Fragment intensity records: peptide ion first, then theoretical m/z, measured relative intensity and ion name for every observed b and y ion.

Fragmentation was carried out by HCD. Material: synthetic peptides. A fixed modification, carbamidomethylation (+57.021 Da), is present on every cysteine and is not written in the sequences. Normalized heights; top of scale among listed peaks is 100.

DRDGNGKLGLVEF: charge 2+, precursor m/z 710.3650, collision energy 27
166.086=9.00 "y1"
272.135=8.00 "b2"
295.129=16.00 "y2"
387.162=11.00 "b3"
394.197=13.00 "y3"
428.717=7.00 "b8²⁺"
444.184=3.00 "b4"
457.228=10.00 "b9²⁺"
507.281=5.00 "y4"
513.770=25.00 "b10²⁺"
558.227=12.00 "b5"
563.304=83.98 "b11²⁺"
564.303=14.00 "y5"
615.248=13.00 "b6"
627.826=100.00 "b12²⁺"
652.852=58.01 "y12²⁺"
677.387=6.00 "y6"
743.343=36.01 "b7"
805.482=2.00 "y7"
856.427=27.00 "b8"
862.503=3.00 "y8"
913.449=10.00 "b9"
1026.533=26.00 "b10"
1033.568=4.00 "y10"
1125.601=17.00 "b11"
1148.595=3.00 "y11"

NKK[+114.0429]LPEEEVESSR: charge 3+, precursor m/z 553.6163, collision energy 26
175.119=1.00 "y1"
243.145=5.00 "b2"
262.151=4.00 "y2"
289.151=8.00 "y5²⁺"
299.687=6.00 "b4²⁺"
348.214=5.00 "b5²⁺"
349.183=23.00 "y3"
353.672=2.00 "y6²⁺"
412.735=16.00 "b6²⁺"
418.193=4.00 "y7²⁺"
477.256=25.00 "b7²⁺"
478.226=66.02 "y4"
485.283=5.00 "b3"
531.241=100.00 "y9²⁺"
541.777=40.99 "b8²⁺"
577.294=54.00 "y5"
587.783=6.00 "y10²⁺"
591.312=26.00 "b9²⁺"
598.367=58.01 "b4"
655.833=8.00 "b10²⁺"
699.349=2.00 "b11²⁺"
706.337=35.01 "y6"
708.852=11.00 "y11²⁺"
772.899=9.00 "y12²⁺"
824.462=9.00 "b6"
835.379=31.01 "y7"
953.505=5.00 "b7"
964.422=9.00 "y8"
1061.475=17.00 "y9"
1082.548=6.00 "b8"

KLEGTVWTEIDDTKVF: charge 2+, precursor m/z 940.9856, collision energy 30
166.086=6.25 "y1"
242.186=14.59 "b2"
265.155=12.50 "y2"
371.229=16.67 "b3"
393.250=18.76 "y3"
428.250=4.17 "b4"
494.297=20.83 "y4"
529.298=12.50 "b5"
609.324=6.25 "y5"
628.366=50.00 "b6"
724.351=10.41 "y6"
744.864=8.34 "b13²⁺"
808.912=10.41 "b14²⁺"
814.446=37.51 "b7"
837.435=6.25 "y7"
858.446=100.00 "b15²⁺"
915.493=16.67 "b8"
966.478=4.17 "y8"
1044.536=29.17 "b9"
1067.526=12.50 "y9"
1157.620=22.91 "b10"
1253.605=14.59 "y10"
1272.647=14.59 "b11"
1387.674=16.67 "b12"
1488.722=10.41 "b13"

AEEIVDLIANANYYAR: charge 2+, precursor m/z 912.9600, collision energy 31
175.119=9.00 "y1"
201.087=45.00 "b2"
246.156=8.00 "y2"
330.130=89.01 "b3"
409.219=12.00 "y3"
443.214=37.99 "b4"
528.267=2.00 "y9²⁺"
542.282=11.00 "b5"
572.283=7.00 "y4"
657.309=18.99 "b6"
686.326=14.00 "y5"
757.363=15.00 "y6"
770.393=16.00 "b7"
871.406=41.99 "y7"
883.477=3.00 "b8"
942.443=100.00 "y8"
1055.527=56.98 "y9"
1139.594=2.00 "b11"
1168.611=23.00 "y10"
1283.638=54.00 "y11"
1382.706=33.01 "y12"
1495.790=3.00 "y13"

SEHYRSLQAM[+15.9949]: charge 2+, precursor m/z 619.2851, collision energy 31
166.053=56.01 "y1"
217.082=8.00 "b2"
237.090=60.01 "y2"
354.141=36.01 "b3"
365.149=8.00 "y3"
380.672=3.00 "b6²⁺"
437.214=8.00 "b7²⁺"
478.233=3.00 "y4"
501.244=81.01 "b8²⁺"
511.248=100.00 "y8²⁺"
517.204=7.00 "b4"
536.762=49.00 "b9²⁺"
575.769=4.00 "y9²⁺"
673.305=10.00 "b5"
721.366=21.00 "y6"
760.337=8.00 "b6"
873.421=30.00 "b7"
884.429=43.99 "y7"
1001.480=60.99 "b8"
1021.488=15.00 "y8"
1072.517=28.00 "b9"

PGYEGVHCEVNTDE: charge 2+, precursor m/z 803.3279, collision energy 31
148.060=30.00 "y1"
155.081=49.00 "b2"
263.087=58.01 "y2"
318.145=39.99 "b3"
364.135=32.01 "y3"
370.672=3.00 "b7²⁺"
447.187=50.98 "b4"
450.687=12.00 "b8²⁺"
478.178=24.00 "y4"
504.209=20.00 "b5"
515.208=100.00 "b9²⁺"
564.743=64.01 "b10²⁺"
577.246=7.00 "y5"
603.277=36.01 "b6"
621.764=98.00 "b11²⁺"
672.288=27.00 "b12²⁺"
729.801=83.01 "b13²⁺"
740.336=72.02 "b7"
866.320=5.00 "y7"
900.367=26.00 "b8"
1003.379=26.00 "y8"
1029.409=64.99 "b9"
1102.447=3.00 "y9"
1128.478=77.00 "b10"
1159.468=12.00 "y10"
1242.521=39.99 "b11"
1288.511=5.00 "y11"
1343.568=9.00 "b12"
1451.574=5.00 "y12"
1458.595=5.00 "b13"
1508.596=8.00 "y13"

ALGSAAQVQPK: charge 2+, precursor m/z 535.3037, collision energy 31
147.113=13.00 "y1"
185.128=36.01 "b2"
242.150=10.00 "b3"
244.166=54.98 "y2"
329.182=6.00 "b4"
372.224=13.00 "y3"
400.219=2.00 "b5"
471.293=8.00 "y4"
599.351=10.00 "y5"
670.388=29.00 "y6"
741.425=17.00 "y7"
828.457=14.00 "y8"
885.479=100.00 "y9"